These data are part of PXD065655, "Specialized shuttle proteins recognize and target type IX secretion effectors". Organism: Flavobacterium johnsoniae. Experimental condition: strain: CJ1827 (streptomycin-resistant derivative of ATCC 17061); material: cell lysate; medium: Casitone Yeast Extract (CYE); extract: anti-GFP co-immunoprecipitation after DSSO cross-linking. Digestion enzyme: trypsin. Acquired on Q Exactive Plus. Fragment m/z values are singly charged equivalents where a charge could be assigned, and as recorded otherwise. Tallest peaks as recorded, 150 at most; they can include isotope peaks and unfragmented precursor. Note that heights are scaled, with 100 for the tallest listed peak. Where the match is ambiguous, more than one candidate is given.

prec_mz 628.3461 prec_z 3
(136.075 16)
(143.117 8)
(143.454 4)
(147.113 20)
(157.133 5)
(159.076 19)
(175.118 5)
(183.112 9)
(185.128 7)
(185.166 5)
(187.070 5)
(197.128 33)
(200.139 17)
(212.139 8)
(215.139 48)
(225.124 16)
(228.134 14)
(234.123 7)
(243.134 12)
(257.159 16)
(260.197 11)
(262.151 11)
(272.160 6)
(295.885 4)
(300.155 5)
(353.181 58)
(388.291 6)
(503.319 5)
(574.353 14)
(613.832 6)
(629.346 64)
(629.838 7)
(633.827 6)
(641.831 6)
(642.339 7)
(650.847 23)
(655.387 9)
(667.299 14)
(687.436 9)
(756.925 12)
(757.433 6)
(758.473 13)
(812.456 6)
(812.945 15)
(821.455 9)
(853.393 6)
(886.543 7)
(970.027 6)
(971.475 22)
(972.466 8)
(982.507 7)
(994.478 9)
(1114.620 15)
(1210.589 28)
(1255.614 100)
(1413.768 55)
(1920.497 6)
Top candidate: EIQVIE[Carbamidomethyl]NNQALADKLK
Conf.: 0.90
Alternative assignments: nothing close
Bond coverage: 13 of 15
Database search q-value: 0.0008
From protein: Dipeptidyl-peptidase-4 (SAMN05444388_101522, A0A1M5GQZ5)
Position in protein: 450-465
Species: Flavobacterium johnsoniae
Precursor neutral mass: 1882.016 Da
Order not fixed by the main ion series: E1-I2
Ion assignments: 147.113 = y1; 157.133 = internal AL-CO; 159.076 = internal AD-CO; 185.128 = internal AL; 187.070 = internal AD; 200.139 = internal QV-CO; 215.139 = a2; 225.124 = b2-H2O; 228.134 = internal QV; 243.134 = b2; 260.197 = y2; 272.160 = internal IE[Carbamidomethyl]-CO; 300.155 = internal IE[Carbamidomethyl]; 353.181 = b3-H2O; 388.291 = y3; 503.319 = y4; 574.353 = y5; 642.339 = y11-NH3++; 650.847 = y11++; 687.436 = y6; 756.925 = y13++; 757.433 = y13++ isotope; 758.473 = y7; 886.543 = y8; 1114.620 = y10; 1413.768 = y12